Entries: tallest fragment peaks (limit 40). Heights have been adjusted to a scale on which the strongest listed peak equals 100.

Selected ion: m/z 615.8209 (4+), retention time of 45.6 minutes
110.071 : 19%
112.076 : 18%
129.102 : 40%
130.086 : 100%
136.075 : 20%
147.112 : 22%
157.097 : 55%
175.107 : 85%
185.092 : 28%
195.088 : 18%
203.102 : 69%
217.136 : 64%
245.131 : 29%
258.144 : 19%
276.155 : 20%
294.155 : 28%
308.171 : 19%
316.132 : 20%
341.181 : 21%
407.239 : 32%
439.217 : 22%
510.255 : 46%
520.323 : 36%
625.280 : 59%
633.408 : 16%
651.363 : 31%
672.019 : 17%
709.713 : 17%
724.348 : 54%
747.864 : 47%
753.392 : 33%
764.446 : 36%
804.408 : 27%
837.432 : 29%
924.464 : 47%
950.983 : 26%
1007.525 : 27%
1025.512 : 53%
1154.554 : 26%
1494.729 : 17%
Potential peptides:
1) TTMIIGHVLPDKETSLVDAYEK, firm
PTMs: none
Molecular formula: C109H178N26O36S
Calculated monoisotopic mass: 2459.2618 Da
Intensity explained: 86%
Bond coverage: 16 of 21
Protein: Dihydropyrimidinase-related protein 5 (DPYSL5, Q9BPU6)
Residues: 94-115
Order not fixed by the main ion series: G6-V8, P10-K12
Assignments: 147.112 y1+; 276.155 y2+; 439.217 y3+; 510.255 y4+; 625.280 y5+; 724.348 y6+; 837.432 y7+; 924.464 y8+; 1025.512 y9+; 1154.554 y10+; 1494.729 y13+; 747.864 y13++; 804.408 y14++; 950.983 y17++; 1007.525 y18++; 672.019 y18+++; 709.713 y19+++; 753.392 y20+++; 203.102 b2+; 129.102 y1-H2O+; 130.086 y1-NH3+; 258.144 y2-H2O+; 185.092 b2-H2O+; 316.132 b3-H2O+; 175.107 a2+; 195.088 int. GH; 217.136 int. MI-CO; 245.131 int. MI; 294.155 int. GHV; 308.171 int. IGH; 341.181 int. PDK; 407.239 int. IGHV; 110.071 immonium H; 136.075 immonium Y

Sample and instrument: Sampled organism(s): Homo sapiens. Fragmentation: HCD.